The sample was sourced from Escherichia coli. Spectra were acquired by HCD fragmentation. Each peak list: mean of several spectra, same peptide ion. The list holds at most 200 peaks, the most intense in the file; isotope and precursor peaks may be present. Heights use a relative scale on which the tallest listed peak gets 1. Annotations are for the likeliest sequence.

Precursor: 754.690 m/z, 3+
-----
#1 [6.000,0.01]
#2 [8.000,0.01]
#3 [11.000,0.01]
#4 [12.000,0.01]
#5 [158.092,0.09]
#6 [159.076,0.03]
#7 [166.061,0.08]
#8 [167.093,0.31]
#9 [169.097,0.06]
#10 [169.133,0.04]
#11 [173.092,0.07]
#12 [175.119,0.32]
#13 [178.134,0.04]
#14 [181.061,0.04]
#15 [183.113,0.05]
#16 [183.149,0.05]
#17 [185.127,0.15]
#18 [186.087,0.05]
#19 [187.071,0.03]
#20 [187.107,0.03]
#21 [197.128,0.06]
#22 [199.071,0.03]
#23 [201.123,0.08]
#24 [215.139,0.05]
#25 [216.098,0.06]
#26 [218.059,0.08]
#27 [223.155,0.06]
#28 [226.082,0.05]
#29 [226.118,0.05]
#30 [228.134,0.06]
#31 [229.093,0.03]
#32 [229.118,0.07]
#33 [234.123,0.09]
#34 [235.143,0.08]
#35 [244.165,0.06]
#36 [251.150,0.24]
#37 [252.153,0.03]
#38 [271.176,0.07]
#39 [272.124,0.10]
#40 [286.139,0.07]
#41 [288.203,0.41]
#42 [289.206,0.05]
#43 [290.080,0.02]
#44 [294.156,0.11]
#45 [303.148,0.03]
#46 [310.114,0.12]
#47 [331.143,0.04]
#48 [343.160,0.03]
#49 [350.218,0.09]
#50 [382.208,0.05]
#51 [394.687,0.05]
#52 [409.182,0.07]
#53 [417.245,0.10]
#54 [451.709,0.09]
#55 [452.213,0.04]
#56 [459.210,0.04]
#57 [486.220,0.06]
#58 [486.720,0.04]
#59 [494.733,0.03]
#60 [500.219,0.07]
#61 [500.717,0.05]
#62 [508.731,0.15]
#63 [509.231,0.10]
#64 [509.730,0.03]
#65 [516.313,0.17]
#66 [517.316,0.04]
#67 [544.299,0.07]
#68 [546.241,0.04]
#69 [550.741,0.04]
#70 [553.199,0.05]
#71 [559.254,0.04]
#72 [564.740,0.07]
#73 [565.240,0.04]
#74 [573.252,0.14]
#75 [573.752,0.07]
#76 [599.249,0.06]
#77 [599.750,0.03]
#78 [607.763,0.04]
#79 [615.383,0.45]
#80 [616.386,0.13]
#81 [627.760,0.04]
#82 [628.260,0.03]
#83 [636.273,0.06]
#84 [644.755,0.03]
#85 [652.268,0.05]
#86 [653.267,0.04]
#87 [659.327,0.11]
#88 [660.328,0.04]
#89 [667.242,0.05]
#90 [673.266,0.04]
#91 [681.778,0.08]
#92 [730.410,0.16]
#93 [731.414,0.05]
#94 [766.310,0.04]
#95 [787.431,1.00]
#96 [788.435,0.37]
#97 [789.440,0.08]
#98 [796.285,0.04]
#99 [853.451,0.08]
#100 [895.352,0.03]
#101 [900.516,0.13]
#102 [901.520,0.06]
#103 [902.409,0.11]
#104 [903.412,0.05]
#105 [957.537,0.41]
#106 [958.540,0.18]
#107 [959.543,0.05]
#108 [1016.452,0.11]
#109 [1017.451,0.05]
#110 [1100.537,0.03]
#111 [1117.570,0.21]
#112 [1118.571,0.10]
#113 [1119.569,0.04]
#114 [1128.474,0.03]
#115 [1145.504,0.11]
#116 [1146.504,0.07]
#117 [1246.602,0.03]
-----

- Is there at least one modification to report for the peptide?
  Yes. The peptide carries the following: carbamidomethylation on H4 and carbamidomethylation on C10.

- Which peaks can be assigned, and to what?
  158.092 -> y1-NH3; 175.119 -> y1; 201.123 -> int. VE-CO; 218.059 -> int. C(+57.02)G; 223.155 -> a2; 228.134 -> int. GIG; 229.093 -> int. NN; 229.118 -> int. VE; 251.150 -> b2; 252.153 -> b2 isotope; 271.176 -> y2-NH3; 272.124 -> int. GDV; 286.139 -> int. IGD; 288.203 -> y2; 289.206 -> y2 isotope; 290.080 -> int. EC(+57.02); 294.156 -> int. VH(+57.02); 310.114 -> int. H(+57.02)D; 331.143 -> int. C(+57.02)GI; 343.160 -> int. GIGD; 350.218 -> b3; 394.687 -> b6 2+; 409.182 -> int. VH(+57.02)D; 417.245 -> y3; 451.709 -> b7 2+; 452.213 -> b7 2+ isotope; 500.219 -> b8-NH3 2+; 500.717 -> b8-NH3 2+ isotope; 508.731 -> b8 2+; 509.231 -> b8 2+ isotope; 509.730 -> b8 2+ 2nd isotope; 516.313 -> y4; 517.316 -> y4 isotope; 544.299 -> b4; 546.241 -> int. HVH(+57.02)D; 553.199 -> int. H(+57.02)DEN; 564.740 -> b9-NH3 2+; 565.240 -> b9-NH3 2+ isotope; 573.252 -> b9 2+; 573.752 -> b9 2+ isotope; 615.383 -> y5; 616.386 -> y5 isotope; 644.755 -> b10-NH3 2+; 659.327 -> b5; 660.328 -> b5 isotope; 673.266 -> b11-NH3 2+; 681.778 -> b11 2+; 730.410 -> y6; 731.414 -> y6 isotope; 787.431 -> y7; 788.435 -> y7 isotope; 789.440 -> y7 2nd isotope; 900.516 -> y8; 901.520 -> y8 isotope; 902.409 -> b7; 903.412 -> b7 isotope; 957.537 -> y9; 958.540 -> y9 isotope; 959.543 -> y9 2nd isotope; 1016.452 -> b8; 1017.451 -> b8 isotope; 1100.537 -> y10-NH3; 1117.570 -> y10; 1118.571 -> y10 isotope; 1119.569 -> y10 2nd isotope; 1128.474 -> b9-NH3; 1145.504 -> b9; 1146.504 -> b9 isotope; 1246.602 -> y11

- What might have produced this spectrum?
  #1 LHVH(+57.02)DENNEC(+57.02)GIGDVVEIR (0.95)

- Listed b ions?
  b2, b3, b4, b5, b6, b7, b8, b9 and b11.